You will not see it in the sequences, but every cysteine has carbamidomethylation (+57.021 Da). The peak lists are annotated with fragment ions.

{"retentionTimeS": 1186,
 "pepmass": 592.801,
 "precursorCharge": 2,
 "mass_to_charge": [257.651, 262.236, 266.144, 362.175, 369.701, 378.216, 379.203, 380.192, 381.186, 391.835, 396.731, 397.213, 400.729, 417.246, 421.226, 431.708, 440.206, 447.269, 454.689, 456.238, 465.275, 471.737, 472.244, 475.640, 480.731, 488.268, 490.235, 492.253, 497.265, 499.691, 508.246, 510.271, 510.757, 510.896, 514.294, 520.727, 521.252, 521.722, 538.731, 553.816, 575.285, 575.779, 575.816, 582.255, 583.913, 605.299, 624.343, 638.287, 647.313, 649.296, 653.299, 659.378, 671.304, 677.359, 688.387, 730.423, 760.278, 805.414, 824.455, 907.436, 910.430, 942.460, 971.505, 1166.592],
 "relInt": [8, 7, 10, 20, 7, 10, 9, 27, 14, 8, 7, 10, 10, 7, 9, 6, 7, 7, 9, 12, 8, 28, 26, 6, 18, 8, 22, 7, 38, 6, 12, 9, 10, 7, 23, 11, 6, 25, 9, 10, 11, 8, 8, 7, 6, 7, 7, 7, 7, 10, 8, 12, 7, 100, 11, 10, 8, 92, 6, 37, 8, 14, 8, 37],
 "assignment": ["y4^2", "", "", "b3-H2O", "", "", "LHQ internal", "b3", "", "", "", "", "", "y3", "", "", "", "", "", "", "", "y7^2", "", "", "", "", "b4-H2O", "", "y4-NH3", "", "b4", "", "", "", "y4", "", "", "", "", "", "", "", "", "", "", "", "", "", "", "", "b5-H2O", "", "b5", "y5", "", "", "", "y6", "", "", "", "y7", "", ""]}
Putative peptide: ELHQYPLER (confidence 0.99)
Calculated monoisotopic mass: 1183.5986 Da | Share of listed intensity explained: 45% | From protein: [F-actin]-monooxygenase MICAL2 (MICAL2, F1MF74) | Location: 492-500 | Residues whose order the peaks leave open: E1-L2, L7-R9

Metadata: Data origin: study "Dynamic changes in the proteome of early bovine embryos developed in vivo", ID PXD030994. The sample derives from Bos taurus. Embryo pools lysed, reduced, alkylated and Trypsin/LysC digested with PreOmics iST kit; one embryo-equivalent (~300 ng) on Aurora C18 nanoLC column, 120 min gradient, timsTOF Pro DDA-PASEF; spectral counting quantification. Sample details: strain: Holstein (donor dams); material: pooled embryos; setting: developed in vivo; time: 8-12 cell stage. Proteolysis: trypsin. Data were collected on timsTOF Pro.